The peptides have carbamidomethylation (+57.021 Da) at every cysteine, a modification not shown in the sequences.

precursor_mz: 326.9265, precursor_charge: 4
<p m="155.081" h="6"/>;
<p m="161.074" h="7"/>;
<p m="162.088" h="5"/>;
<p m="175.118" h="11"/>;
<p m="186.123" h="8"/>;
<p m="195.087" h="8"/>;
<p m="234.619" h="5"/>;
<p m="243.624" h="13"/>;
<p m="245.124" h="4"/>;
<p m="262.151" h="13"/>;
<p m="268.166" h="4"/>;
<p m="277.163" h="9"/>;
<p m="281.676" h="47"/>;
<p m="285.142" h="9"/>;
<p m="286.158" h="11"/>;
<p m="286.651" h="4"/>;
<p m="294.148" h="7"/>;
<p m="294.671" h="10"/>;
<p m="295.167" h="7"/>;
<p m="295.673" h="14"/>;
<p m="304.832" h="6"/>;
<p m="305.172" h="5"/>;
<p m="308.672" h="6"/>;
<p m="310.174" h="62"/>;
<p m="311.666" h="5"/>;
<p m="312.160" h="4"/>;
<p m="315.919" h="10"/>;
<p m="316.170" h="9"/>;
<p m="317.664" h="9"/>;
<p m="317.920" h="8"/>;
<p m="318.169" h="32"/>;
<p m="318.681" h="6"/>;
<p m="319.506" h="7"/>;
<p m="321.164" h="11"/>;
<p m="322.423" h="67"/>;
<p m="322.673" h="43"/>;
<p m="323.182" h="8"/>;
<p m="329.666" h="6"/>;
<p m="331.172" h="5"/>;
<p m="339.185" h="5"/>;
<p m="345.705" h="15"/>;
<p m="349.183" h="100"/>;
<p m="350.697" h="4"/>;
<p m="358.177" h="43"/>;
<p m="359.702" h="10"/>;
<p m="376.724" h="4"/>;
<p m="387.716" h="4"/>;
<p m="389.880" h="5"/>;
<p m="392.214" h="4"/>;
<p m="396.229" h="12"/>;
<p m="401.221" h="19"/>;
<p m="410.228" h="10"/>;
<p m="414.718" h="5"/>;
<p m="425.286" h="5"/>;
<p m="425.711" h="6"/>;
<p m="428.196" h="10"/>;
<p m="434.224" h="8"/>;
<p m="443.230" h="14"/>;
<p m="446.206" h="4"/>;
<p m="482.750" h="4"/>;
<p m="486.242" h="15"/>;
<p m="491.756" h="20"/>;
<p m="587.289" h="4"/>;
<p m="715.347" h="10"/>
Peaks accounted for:
int. PG: 155.08
y1: 175.12
int. GK: 186.12
b2: 195.09
y4-H2O 2+: 234.62
y4 2+: 243.62
y2-NH3: 245.12
y2: 262.15
int. PGI: 268.17
y5-H2O 2+: 285.14
y5 2+: 294.15
b6 2+: 295.67
b3-H2O: 305.17
b10 3+: 319.51
parent-H2O 4+: 322.42
parent-H2O 4+ isotope: 322.67
b3: 323.18
y6 2+: 329.67
y3-H2O: 331.17
y3: 349.18
b8-H2O 2+: 350.70
y7 2+: 358.18
b8 2+: 359.70
y12 3+: 389.88
b9-H2O 2+: 401.22
b9 2+: 410.23
y8 2+: 414.72
y9-H2O 2+: 434.22
y9 2+: 443.23
y10-H2O 2+: 482.75
y4: 486.24
y10 2+: 491.76
y5: 587.29
y7: 715.35
Possible identities: {"HGKPGIGATHSSR": "very strong"}
Mods: none | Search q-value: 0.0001 | Protein: Ribosomal protein RPS15 (TGRH88_024580, A0A7J6K8A0) | Protein positions: 133-145 | Neutral mass: 1303.677 Da

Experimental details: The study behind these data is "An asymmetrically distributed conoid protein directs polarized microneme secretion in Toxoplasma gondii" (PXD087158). Species of origin: Toxoplasma gondii ME49. Conditions of this sample: extract: streptavidin enrichment of biotinylated proteins, in-gel tryptic digest. The proteins were cleaved with trypsin.